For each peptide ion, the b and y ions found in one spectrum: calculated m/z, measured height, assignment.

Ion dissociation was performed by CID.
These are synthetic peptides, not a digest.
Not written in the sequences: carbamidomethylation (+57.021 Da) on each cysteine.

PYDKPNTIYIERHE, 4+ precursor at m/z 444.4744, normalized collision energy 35
148.060 4 y1
221.114 6 y3^2
261.123 3 b2
285.119 3 y2
342.177 4 y5^2
376.150 3 b3
408.698 5 b7^2
423.709 13 y6^2
424.551 8 y10^3
465.240 4 b8^2
467.249 9 y11^3
480.251 3 y7^2
497.593 8 b12^3
504.245 3 b4
505.591 12 y12^3
530.775 4 y8^2
543.279 12 b13^3
546.772 6 b9^2
559.946 100 y13^3
570.263 19 y4
587.796 3 y9^2
603.314 1 b10^2
636.323 25 y10^2
667.835 1 b11^2
683.347 10 y5
700.370 5 y11^2
745.886 8 b12^2
757.884 2 y12^2
846.410 12 y6
929.473 1 b8

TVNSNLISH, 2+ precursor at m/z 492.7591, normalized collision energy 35
156.077 5 y1
201.123 28 b2
243.109 5 y2
315.166 3 b3
356.193 7 y3
392.701 8 y7^2
402.198 2 b4
442.235 2 y8^2
469.277 5 y4
516.241 1 b5
583.320 4 y5
629.325 3 b6
670.352 10 y6
742.409 2 b7
784.395 100 y7
829.441 8 b8

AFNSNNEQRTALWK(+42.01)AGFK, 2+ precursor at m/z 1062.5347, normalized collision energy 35
333.156 1 b3
351.203 17 y3
420.188 3 b4
422.240 37 y4
531.242 2 b9^2
534.231 1 b5
581.765 1 b10^2
592.345 59 y5
610.351 1 y10^2
617.284 1 b11^2
648.274 2 b6
674.380 4 y11^2
738.902 2 y12^2
766.866 4 b13^2
777.316 9 b7
778.425 78 y6
795.923 8 y13^2
851.918 19 b14^2
852.944 7 y14^2
887.437 15 b15^2
891.509 27 y7
896.460 23 y15^2
905.375 4 b8
915.948 17 b16^2
953.482 35 y16^2
962.546 19 y8
989.482 14 b17^2
1027.016 16 y17^2
1162.524 16 b10
1219.695 17 y10
1233.561 39 b11
1346.645 100 b12
1347.753 59 y11
1476.796 9 y12
1532.724 100 b13
1590.839 5 y13
1702.830 66 b14
1704.882 5 y14
1773.867 46 b15
1791.914 3 y15
1830.888 16 b16
1977.957 6 b17

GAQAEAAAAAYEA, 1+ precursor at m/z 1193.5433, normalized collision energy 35
382.161 1 y3
453.198 2 y4
457.204 1 b5
524.235 2 y5
528.241 3 b6
595.272 2 y6
599.278 8 b7
666.309 2 y7
670.315 21 b8
737.346 2 y8
741.353 39 b9
812.390 3 b10
975.453 4 b11
1104.496 100 b12

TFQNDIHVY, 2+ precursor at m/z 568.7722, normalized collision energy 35
182.081 9 y1
249.123 33 b2
281.150 8 y2
377.182 7 b3
418.208 36 y3
428.701 10 b7^2
444.714 59 y7^2
478.235 42 b8^2
491.225 9 b4
518.248 17 y8^2
531.293 28 y4
606.252 18 b5
646.320 13 y5
719.336 10 b6
760.362 46 y6
856.395 9 b7
888.421 100 y7
955.463 10 b8

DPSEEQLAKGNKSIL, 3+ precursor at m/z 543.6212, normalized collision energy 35
213.087 10 b2
245.186 2 y2
300.119 4 b3
380.240 4 y7^2
415.758 4 y8^2
429.162 4 b4
460.313 2 y4
472.300 4 y9^2
499.743 11 b9^2
528.254 9 b10^2
536.330 7 y10^2
558.204 2 b5
600.851 35 y11^2
631.377 6 y6
649.323 2 b12^2
665.372 16 y12^2
686.263 2 b6
692.839 3 b13^2
708.888 100 y13^2
749.381 11 b14^2
757.415 4 y14^2
759.472 2 y7
799.347 2 b7
830.509 1 y8
870.384 3 b8

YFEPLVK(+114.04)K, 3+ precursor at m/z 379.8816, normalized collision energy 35
147.113 6 y1
244.663 15 y3^2
301.205 4 y4^2
311.139 49 b2
349.732 24 y5^2
389.251 65 y2
414.253 18 y6^2
440.182 10 b3
488.319 100 y3
496.266 1 b7^2
537.234 43 b4
601.403 3 y4
650.318 34 b5
698.456 9 y5
749.387 3 b6

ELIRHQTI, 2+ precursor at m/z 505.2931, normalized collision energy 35
233.150 12 y2
243.134 8 b2
325.193 8 b5^2
361.208 8 y3
384.230 12 y6^2
389.222 31 b6^2
439.746 100 b7^2
440.772 42 y7^2
498.267 12 y4
512.319 8 b4
649.378 27 b5
654.368 15 y5
767.452 15 y6
777.437 19 b6

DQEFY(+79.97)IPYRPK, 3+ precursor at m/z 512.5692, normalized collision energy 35
244.166 53 y2
330.695 41 y5^2
373.135 20 b3
387.237 9 y6^2
400.267 8 y3
520.204 3 b4
563.330 2 y4
582.286 92 y8^2
646.771 100 b9^2
660.383 81 y5
695.297 2 b10^2
710.837 1 y10^2
763.233 9 b5
773.467 7 y6
876.318 9 b6
1016.497 4 y7

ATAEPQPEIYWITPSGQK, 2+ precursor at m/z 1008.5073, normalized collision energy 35
373.172 4 b4
419.225 1 y4
516.278 20 y5
598.283 9 b6
617.325 33 y6
709.869 6 y12^2
730.409 9 y7
822.425 100 y14^2
824.378 3 b8
886.946 5 y15^2
916.489 18 y8
922.465 3 y16^2
937.463 9 b9
1079.552 21 y9
1100.526 9 b10
1192.636 5 y10
1286.605 6 b11
1321.679 1 y11
1399.689 20 b12
1418.731 59 y12
1500.737 15 b13
1546.790 2 y13
1643.843 33 y14
1869.902 1 b17

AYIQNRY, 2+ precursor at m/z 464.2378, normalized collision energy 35
182.081 37 y1
235.108 59 b2
290.646 1 y4^2
338.182 18 y2
347.188 53 y5^2
348.192 27 b3
373.701 29 b6^2
428.719 30 y6^2
452.225 100 y3
476.250 8 b4
580.284 80 y4
590.293 6 b5
693.368 90 y5
746.394 27 b6